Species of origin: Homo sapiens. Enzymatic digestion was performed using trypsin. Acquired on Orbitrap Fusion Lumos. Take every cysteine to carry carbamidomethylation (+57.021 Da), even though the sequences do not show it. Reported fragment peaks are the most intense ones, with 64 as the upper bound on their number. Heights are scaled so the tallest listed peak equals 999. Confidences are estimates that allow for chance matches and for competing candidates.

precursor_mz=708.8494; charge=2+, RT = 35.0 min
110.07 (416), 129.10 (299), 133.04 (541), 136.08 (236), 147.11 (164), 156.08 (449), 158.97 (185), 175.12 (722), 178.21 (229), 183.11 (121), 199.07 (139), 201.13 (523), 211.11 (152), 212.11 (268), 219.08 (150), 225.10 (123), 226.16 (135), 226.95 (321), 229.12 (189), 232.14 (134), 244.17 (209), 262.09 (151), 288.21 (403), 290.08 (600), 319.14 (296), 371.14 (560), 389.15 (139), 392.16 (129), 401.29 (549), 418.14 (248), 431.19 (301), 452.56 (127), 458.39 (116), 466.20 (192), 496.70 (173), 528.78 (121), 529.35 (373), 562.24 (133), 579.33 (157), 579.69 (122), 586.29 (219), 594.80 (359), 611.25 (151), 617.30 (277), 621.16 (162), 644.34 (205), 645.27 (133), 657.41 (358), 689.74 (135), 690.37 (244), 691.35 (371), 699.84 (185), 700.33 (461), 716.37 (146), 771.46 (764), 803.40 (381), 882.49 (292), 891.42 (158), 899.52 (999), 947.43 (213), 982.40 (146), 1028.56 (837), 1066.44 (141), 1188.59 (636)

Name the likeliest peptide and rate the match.
- EVCEQNQQLLR - firm, 99%

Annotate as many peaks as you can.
{"y7": 899.52, "y8": 1028.56, "y6": 771.46, "y1": 175.12, "y9": 1188.59, "internal CE": 290.08, "b3-H2O": 371.14, "y3": 401.29, "imm. C(cam)": 133.04, "a2": 201.13, "y2": 288.21, "y4": 529.35, "y9++": 594.80, "y5": 657.41, "y7-NH3": 882.49, "internal CEQ": 418.14, "y9-NH3++": 586.29, "b2": 229.12, "b2-H2O": 211.11, "internal CE-CO": 262.09, "b3": 389.15}

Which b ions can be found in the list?
b2 and b3.